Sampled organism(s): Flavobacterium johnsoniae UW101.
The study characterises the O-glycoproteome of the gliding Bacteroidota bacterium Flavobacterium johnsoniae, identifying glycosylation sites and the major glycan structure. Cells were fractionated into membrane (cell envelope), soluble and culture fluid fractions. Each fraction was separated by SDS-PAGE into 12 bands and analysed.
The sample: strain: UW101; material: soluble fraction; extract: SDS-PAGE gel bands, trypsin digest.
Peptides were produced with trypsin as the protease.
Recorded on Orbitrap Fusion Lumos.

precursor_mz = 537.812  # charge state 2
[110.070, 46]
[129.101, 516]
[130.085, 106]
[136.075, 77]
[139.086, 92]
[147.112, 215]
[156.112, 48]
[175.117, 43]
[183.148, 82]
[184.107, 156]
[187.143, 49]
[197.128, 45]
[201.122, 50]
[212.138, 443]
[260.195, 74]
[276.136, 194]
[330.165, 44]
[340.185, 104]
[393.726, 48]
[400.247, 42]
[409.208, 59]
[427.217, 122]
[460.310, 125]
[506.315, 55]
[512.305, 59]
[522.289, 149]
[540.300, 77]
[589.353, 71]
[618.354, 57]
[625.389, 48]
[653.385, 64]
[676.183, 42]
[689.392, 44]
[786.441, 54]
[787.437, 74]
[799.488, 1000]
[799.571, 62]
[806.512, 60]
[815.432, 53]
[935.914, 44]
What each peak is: y1+ = 147.112, y2+ = 260.195, y4+ = 460.310, y5+ = 589.353, y7+ = 799.488, y7++ = 400.247, b2+ = 276.136, b7+ = 815.432, y1-H2O+ = 129.101, y1-NH3+ = 130.085, b2-CH4SO+ = 212.138, a7+ = 787.437, int. LES = 330.165, int. PLE = 340.185, int. PLES = 427.217, int. PLESI = 540.300, int. PLESIL = 653.385
Peptide matches:
* M(+15.99)KPLESILK	0.99
Theoretical neutral mass: 1073.6155 Da; Precursor neutral mass: 1073.609 Da; Residues whose order the peaks leave open: M1-K2, P3-L4, S6-I7